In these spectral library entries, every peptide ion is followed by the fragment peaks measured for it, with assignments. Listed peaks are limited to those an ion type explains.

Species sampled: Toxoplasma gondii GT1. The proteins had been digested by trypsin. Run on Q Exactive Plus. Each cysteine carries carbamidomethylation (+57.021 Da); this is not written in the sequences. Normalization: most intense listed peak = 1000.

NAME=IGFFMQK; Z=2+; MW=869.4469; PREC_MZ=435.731
84.045 : 24 imm(Q-NH3)
84.081 : 73 imm(K-NH3)
86.097 : 1000 imm(L/I)
101.071 : 28 imm(Q)
104.053 : 29 imm(M)
120.081 : 457 imm(F)
129.102 : 84 y1-H2O+
130.086 : 39 y1-NH3+
143.118 : 43 a2+
147.113 : 73 y1+
171.113 : 53 b2+
177.102 : 25 internal-GF-CO
205.097 : 13 internal-GF
257.160 : 40 y2-H2O+
258.144 : 69 y2-NH3+
260.106 : 32 internal-MQ
275.170 : 53 y2+
295.144 : 34 internal-FF
352.165 : 88 internal-GFF
406.211 : 70 y3+
553.280 : 53 y4+
700.342 : 35 y5+
757.368 : 134 y6+
Confidence: high, 99%

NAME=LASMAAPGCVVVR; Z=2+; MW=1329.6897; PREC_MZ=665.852
104.053 : 20 imm(M)
143.081 : 16 internal-AA
157.134 : 82 a2+
175.119 : 112 y1+
185.128 : 120 b2+
191.084 : 23 internal-SM-CO
203.085 : 22 internal-MA
219.079 : 96 internal-SM
254.149 : 89 b3-H2O+
272.106 : 61 internal-ASM-H2O
272.160 : 133 b3+
274.121 : 38 internal-MAA
274.187 : 18 y2+
290.117 : 133 internal-ASM
361.153 : 69 internal-ASMA
385.190 : 22 b4-H2O+
393.718 : 128 y7++
414.179 : 45 internal-PGCV
456.228 : 58 b5-H2O+
474.239 : 17 b5+
513.248 : 16 internal-PGCVV
527.262 : 21 b6-H2O+
786.428 : 1000 y7+
857.463 : 298 y8+
911.483 : 18 y9-NH3+
928.503 : 235 y9+
Confidence: high, 99%

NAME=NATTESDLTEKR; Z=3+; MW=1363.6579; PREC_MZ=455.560
102.055 : 175 imm(E)
158.093 : 1000 a2+
169.060 : 80 b2-NH3+
173.093 : 59 internal-AT
175.107 : 157 internal-TT-CO
175.119 : 402 y1+
185.092 : 311 internal-TT-H2O
186.087 : 357 b2+
203.103 : 433 internal-TT
213.087 : 88 internal-TE-H2O
231.098 : 230 internal-TE
267.156 : 82 y4++
270.108 : 68 b3-NH3+
303.214 : 453 y2+
323.698 : 305 y5++
381.212 : 69 y6++
424.727 : 445 y7++
432.256 : 223 y3+
480.243 : 310 y8-H2O++
489.244 : 264 y8++
530.769 : 128 y9-H2O++
533.305 : 534 y4+
539.772 : 340 y9++
581.288 : 73 y10-H2O++
590.296 : 248 y10++
625.809 : 110 y11++
646.390 : 317 y5+
761.416 : 217 y6+
848.447 : 687 y7+
959.486 : 73 y8-H2O+
960.472 : 59 y8-NH3+
977.489 : 379 y8+
Confidence: high, 99%

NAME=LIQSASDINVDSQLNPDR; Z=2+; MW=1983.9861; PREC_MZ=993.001
175.119 : 429 y1+
198.087 : 82 internal-QS-H2O
199.180 : 368 a2+
216.098 : 107 internal-QS
227.175 : 260 b2+
242.152 : 87 internal-IQ
269.125 : 89 internal-QSA-H2O
287.134 : 64 internal-QSA
355.234 : 130 b3+
387.198 : 819 y3+
442.267 : 83 b4+
501.244 : 425 y4+
614.328 : 112 y5+
829.416 : 584 y7+
870.911 : 121 y16-H2O++
944.446 : 604 y8+
1041.561 : 68 b10+
1043.516 : 231 y9+
1157.553 : 905 y10+
1270.640 : 414 y11+
1385.673 : 338 y12+
1472.692 : 1000 y13+
1543.732 : 381 y14+
1630.758 : 667 y15+
Confidence: high, 99%

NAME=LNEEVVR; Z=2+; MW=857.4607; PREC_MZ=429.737
72.081 : 257 imm(V)
84.045 : 26 imm(E-H2O)
86.097 : 1000 imm(L/I)
87.056 : 11 imm(N)
102.055 : 29 imm(E)
158.092 : 21 y1-NH3+
175.119 : 184 y1+
200.139 : 41 a2+
211.107 : 80 b2-NH3+
226.083 : 11 internal-NE-H2O
228.134 : 127 b2+
244.093 : 26 internal-NE
257.161 : 25 y2-NH3+
274.187 : 108 y2+
340.148 : 36 b3-NH3+
357.174 : 21 b3+
373.255 : 175 y3+
502.297 : 115 y4+
613.330 : 19 y5-H2O+
631.338 : 222 y5+
728.355 : 65 y6-NH3+
745.381 : 166 y6+
Confidence: high, 99%